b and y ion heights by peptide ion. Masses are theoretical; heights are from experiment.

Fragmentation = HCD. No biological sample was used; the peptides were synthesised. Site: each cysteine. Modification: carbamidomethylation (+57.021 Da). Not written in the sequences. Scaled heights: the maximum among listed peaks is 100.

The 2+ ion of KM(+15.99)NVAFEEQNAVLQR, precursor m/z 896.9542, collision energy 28
175.119 | 13 (y1)
276.138 | 14 (b2)
303.178 | 9 (y2)
390.181 | 1 (b3)
416.262 | 23 (y3)
479.259 | 4 (y8^2)
489.249 | 14 (b4)
515.330 | 9 (y4)
560.286 | 12 (b5)
586.367 | 7 (y5)
700.410 | 13 (y6)
707.354 | 6 (b6)
828.469 | 18 (y7)
832.907 | 4 (y14^2)
836.397 | 5 (b7)
957.511 | 35 (y8)
965.440 | 2 (b8)
1086.554 | 41 (y9)
1233.622 | 71 (y10)
1304.659 | 100 (y11)
1377.647 | 6 (b12)
1403.728 | 19 (y12)
1490.731 | 2 (b13)
1517.771 | 39 (y13)
1618.789 | 2 (b14)
1664.806 | 5 (y14)

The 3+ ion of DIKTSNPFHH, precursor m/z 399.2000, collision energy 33
147.071 | 1 (y2^2)
156.077 | 100 (y1)
229.118 | 6 (b2)
269.132 | 55 (y4^2)
293.136 | 24 (y2)
357.213 | 4 (b3)
440.204 | 19 (y3)
458.261 | 9 (b4)
484.241 | 4 (y8^2)
537.257 | 41 (y4)
545.293 | 8 (b5)
651.300 | 1 (y5)
659.336 | 6 (b6)
738.332 | 2 (y6)
839.379 | 2 (y7)

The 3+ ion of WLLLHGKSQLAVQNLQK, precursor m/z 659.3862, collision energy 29
147.113 | 78 (y1)
300.171 | 65 (b2)
413.255 | 16 (b3)
502.298 | 11 (y4)
532.306 | 9 (b9^2)
588.848 | 11 (b10^2)
630.357 | 26 (y5)
657.380 | 36 (y12^2)
725.910 | 85 (y13^2)
729.425 | 37 (y6)
782.452 | 61 (y14^2)
794.952 | 14 (b14^2)
800.462 | 55 (y7)
838.994 | 100 (y15^2)
895.536 | 25 (y16^2)
913.547 | 24 (y8)
1128.637 | 16 (y10)

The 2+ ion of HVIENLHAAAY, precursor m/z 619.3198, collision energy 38
182.081 | 80 (y1)
237.135 | 65 (b2)
350.219 | 15 (b3)
422.227 | 43 (b7^2)
457.746 | 21 (b8^2)
593.304 | 31 (b5)
706.388 | 100 (b6)

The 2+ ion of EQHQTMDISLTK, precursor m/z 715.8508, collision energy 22
147.113 | 3 (y1)
248.160 | 10 (y2)
258.108 | 7 (b2)
395.167 | 16 (b3)
448.277 | 8 (y4)
523.226 | 12 (b4)
561.361 | 15 (y5)
587.300 | 100 (y10^2)
624.274 | 3 (b5)
651.330 | 11 (y11^2)
676.388 | 4 (y6)
755.314 | 2 (b6)
807.428 | 9 (y7)
870.341 | 9 (b7)
908.476 | 19 (y8)
983.425 | 6 (b8)
1036.534 | 20 (y9)
1173.593 | 14 (y10)
1183.541 | 3 (b10)

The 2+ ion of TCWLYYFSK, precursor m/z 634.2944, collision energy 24
147.113 | 7 (y1)
234.145 | 6 (y2)
262.086 | 61 (b2)
381.213 | 8 (y3)
448.165 | 14 (b3)
503.755 | 3 (y7^2)
544.277 | 13 (y4)
561.249 | 6 (b4)
583.771 | 15 (y8^2)
707.340 | 30 (y5)
724.312 | 1 (b5)
820.424 | 33 (y6)
887.376 | 1 (b6)
1006.503 | 100 (y7)
1166.534 | 3 (y8)

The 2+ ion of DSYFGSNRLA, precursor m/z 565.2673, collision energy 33
203.066 | 11 (b2)
203.139 | 5 (y2)
359.240 | 2 (y3)
366.130 | 9 (b3)
382.706 | 4 (y7^2)
464.238 | 1 (y8^2)
473.283 | 6 (y4)
560.315 | 14 (y5)
617.337 | 100 (y6)
764.405 | 67 (y7)
927.468 | 8 (y8)

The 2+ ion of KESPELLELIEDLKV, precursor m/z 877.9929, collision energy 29
246.181 | 100 (y2)
258.145 | 20 (b2)
345.177 | 53 (b3)
359.265 | 66 (y3)
399.224 | 2 (b7^2)
442.230 | 2 (b4)
463.745 | 5 (b8^2)
474.292 | 21 (y4)
520.287 | 17 (b9^2)
571.272 | 14 (b5)
576.829 | 12 (b10^2)
603.335 | 30 (y5)
641.350 | 8 (b11^2)
684.356 | 30 (b6)
698.864 | 20 (b12^2)
705.908 | 13 (y12^2)
716.419 | 19 (y6)
749.424 | 13 (y13^2)
755.406 | 5 (b13^2)
797.440 | 38 (b7)
819.453 | 15 (b14^2)
829.503 | 22 (y7)
926.483 | 35 (b8)
958.546 | 27 (y8)
1039.567 | 42 (b9)
1071.630 | 23 (y9)
1152.651 | 33 (b10)
1184.714 | 10 (y10)
1281.694 | 17 (b11)
1313.756 | 4 (y11)
1396.721 | 42 (b12)
1410.809 | 24 (y12)
1497.841 | 12 (y13)
1509.805 | 19 (b13)

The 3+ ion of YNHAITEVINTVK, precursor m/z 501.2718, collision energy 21
147.113 | 6 (y1)
246.181 | 2 (y2)
278.114 | 1 (b2)
287.682 | 12 (y5^2)
300.150 | 3 (b5^2)
337.216 | 21 (y6^2)
347.229 | 6 (y3)
350.674 | 16 (b6^2)
401.737 | 2 (y7^2)
415.196 | 26 (b7^2)
452.261 | 18 (y8^2)
461.272 | 43 (y4)
464.730 | 21 (b8^2)
486.210 | 12 (b4)
521.272 | 3 (b9^2)
574.356 | 100 (y5)
599.294 | 28 (b5)
612.851 | 1 (y11^2)
628.817 | 2 (b11^2)
669.872 | 3 (y12^2)
673.424 | 62 (y6)
700.341 | 13 (b6)
802.467 | 29 (y7)
829.384 | 43 (b7)
903.515 | 13 (y8)
928.452 | 16 (b8)

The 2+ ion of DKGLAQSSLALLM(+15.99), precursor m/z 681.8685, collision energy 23
166.053 | 100 (y1)
244.129 | 6 (b2)
279.137 | 75 (y2)
392.221 | 25 (y3)
414.235 | 8 (b4)
463.258 | 13 (y4)
485.272 | 8 (b5)
486.261 | 13 (b10^2)
542.803 | 26 (b11^2)
576.343 | 7 (y5)
599.346 | 23 (b12^2)
613.330 | 13 (b6)
750.407 | 8 (y7)
787.394 | 7 (b8)
878.465 | 9 (y8)
900.479 | 13 (b9)
949.502 | 11 (y9)
971.516 | 34 (b10)
1084.600 | 74 (b11)
1197.684 | 53 (b12)

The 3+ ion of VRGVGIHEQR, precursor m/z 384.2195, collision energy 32
175.119 | 22 (y1)
285.143 | 100 (y4^2)
303.178 | 61 (y2)
313.198 | 3 (b3)
341.685 | 3 (y5^2)
360.219 | 16 (b7^2)
370.196 | 5 (y6^2)
412.267 | 5 (b4)
424.741 | 7 (b8^2)
432.220 | 94 (y3)
448.241 | 9 (y8^2)
469.288 | 82 (b5)
488.770 | 4 (b9^2)
569.279 | 55 (y4)
582.372 | 69 (b6)
739.385 | 4 (y6)

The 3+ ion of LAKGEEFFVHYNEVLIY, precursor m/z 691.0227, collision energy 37
182.081 | 100 (y1)
185.128 | 11 (b2)
295.165 | 26 (y2)
313.223 | 6 (b3)
370.245 | 10 (b4)
499.287 | 10 (b5)
579.801 | 18 (b10^2)
628.330 | 10 (b6)
661.332 | 14 (b11^2)
718.354 | 28 (b12^2)
775.398 | 11 (b7)
782.875 | 60 (b13^2)
832.409 | 12 (b14^2)
922.467 | 7 (b8)
1021.535 | 19 (b9)
1158.594 | 11 (b10)
1321.658 | 4 (b11)
1564.743 | 2 (b13)

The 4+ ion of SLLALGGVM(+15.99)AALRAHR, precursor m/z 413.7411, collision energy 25
175.119 | 4 (y1)
201.123 | 31 (b2)
314.207 | 9 (b3)
314.508 | 8 (y8^3)
347.531 | 7 (y9^3)
362.222 | 4 (y6^2)
366.538 | 3 (y10^3)
385.245 | 13 (b4)
385.545 | 4 (y11^3)
397.741 | 34 (y7^2)
423.240 | 16 (y12^3)
471.259 | 92 (y8^2)
520.793 | 7 (y9^2)
549.303 | 17 (y10^2)
577.814 | 100 (y11^2)
612.372 | 8 (b7)
634.356 | 58 (y12^2)
669.875 | 28 (y13^2)
670.890 | 10 (b14^2)

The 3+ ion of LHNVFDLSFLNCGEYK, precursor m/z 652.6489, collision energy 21
147.113 | 8 (y1)
251.150 | 4 (b2)
310.176 | 17 (y2)
328.639 | 1 (y5^2)
363.682 | 5 (b6^2)
365.193 | 1 (b3)
385.661 | 10 (y6^2)
420.224 | 11 (b7^2)
439.219 | 3 (y3)
442.203 | 24 (y7^2)
463.740 | 21 (b8^2)
496.240 | 13 (y4)
515.737 | 33 (y8^2)
537.274 | 13 (b9^2)
559.253 | 17 (y9^2)
593.816 | 15 (b10^2)
611.330 | 4 (b5)
615.795 | 4 (y10^2)
650.838 | 4 (b11^2)
656.271 | 23 (y5)
726.357 | 27 (b6)
730.853 | 4 (b12^2)
759.364 | 1 (b13^2)
770.314 | 100 (y6)
796.377 | 2 (y13^2)
823.885 | 6 (b14^2)
839.441 | 24 (b7)
883.398 | 60 (y7)
905.417 | 2 (b15^2)
926.473 | 34 (b8)
1030.466 | 27 (y8)
1073.542 | 28 (b9)
1117.498 | 16 (y9)
1186.625 | 5 (b10)
1230.582 | 1 (y10)
1300.668 | 1 (b11)